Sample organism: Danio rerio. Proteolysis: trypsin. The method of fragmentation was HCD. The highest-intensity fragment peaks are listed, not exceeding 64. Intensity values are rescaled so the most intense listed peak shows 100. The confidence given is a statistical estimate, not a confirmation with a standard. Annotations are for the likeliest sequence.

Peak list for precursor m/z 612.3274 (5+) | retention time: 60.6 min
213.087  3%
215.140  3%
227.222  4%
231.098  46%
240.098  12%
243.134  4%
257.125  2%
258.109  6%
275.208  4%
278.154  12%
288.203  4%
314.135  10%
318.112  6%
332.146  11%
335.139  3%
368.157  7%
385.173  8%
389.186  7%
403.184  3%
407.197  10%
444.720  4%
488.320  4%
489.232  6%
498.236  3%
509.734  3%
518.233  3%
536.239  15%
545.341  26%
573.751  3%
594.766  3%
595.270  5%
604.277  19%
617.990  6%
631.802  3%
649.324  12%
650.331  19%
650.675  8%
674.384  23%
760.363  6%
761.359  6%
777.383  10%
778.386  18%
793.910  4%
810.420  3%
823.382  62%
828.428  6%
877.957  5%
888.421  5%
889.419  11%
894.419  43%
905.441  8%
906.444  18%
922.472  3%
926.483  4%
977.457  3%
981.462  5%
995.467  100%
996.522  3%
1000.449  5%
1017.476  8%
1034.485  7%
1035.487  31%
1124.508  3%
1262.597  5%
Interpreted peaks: y2 +KK = 275.208 | y10(3+) = 389.186 | y11 +P = 1262.597 | y11(2+) = 631.802 | y14(2+) +PVK = 793.910 | y16(2+) +PA = 877.957 | y17(2+) +P = 926.483 | y17(3+) = 617.990 | b2 +ET = 231.098 | b8 = 828.428 | b10 +PA = 996.522 | b2-H2O = 213.087 | b8-H2O = 810.420
Peptide candidates: {"ETVKPMAAPALPPPAPVKPAMSEEDLDKK": 0.90}
Modifications: none | Elemental formula: C136H225N33O42S2 | Error: +2.6 ppm | Matched intensity: 14% | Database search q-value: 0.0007 | Taxon: Danio rerio | Observed mass: 3056.601 Da
Probably co-isolated: GMEQQLEEMK (2+), giving y2 = 278.154 | b3 = 318.112 | y3 = 407.197 | y4 = 536.239 | y5 = 649.324 | y6 = 777.383 | y7 = 905.441 | y8 = 1034.485